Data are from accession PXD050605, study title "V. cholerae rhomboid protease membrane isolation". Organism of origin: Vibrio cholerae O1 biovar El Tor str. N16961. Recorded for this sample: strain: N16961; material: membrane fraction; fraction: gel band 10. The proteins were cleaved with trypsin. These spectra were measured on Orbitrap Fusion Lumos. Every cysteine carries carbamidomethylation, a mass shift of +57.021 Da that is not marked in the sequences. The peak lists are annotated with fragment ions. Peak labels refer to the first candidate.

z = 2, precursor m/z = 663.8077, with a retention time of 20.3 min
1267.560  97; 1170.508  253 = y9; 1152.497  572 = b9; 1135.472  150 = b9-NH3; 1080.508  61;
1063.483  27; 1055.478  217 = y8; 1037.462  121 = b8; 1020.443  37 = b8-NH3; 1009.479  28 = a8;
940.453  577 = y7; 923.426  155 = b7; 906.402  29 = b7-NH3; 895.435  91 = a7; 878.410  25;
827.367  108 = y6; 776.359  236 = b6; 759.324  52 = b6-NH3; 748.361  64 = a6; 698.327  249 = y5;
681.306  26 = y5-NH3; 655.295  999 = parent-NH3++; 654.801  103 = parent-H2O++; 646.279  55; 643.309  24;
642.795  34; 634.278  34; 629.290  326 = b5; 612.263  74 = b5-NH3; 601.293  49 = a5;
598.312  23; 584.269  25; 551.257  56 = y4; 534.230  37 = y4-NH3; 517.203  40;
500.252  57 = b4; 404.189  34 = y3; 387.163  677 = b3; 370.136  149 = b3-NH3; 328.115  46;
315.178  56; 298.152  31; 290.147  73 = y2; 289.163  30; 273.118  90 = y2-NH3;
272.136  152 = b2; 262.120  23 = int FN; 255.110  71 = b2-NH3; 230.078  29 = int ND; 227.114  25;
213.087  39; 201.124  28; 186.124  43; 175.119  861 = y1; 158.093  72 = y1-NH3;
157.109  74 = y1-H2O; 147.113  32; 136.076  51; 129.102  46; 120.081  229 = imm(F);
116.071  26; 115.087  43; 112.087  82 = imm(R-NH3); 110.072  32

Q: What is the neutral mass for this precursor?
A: Using (m/z − 1.00728) × 2, the mass is 1325.601 Da.

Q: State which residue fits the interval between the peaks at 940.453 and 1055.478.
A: A difference of 115.025 is observed; it matches aspartate (D), residue mass 115.027.

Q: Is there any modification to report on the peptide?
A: No, none.

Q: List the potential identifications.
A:
  RDDLEFFNDR (secure)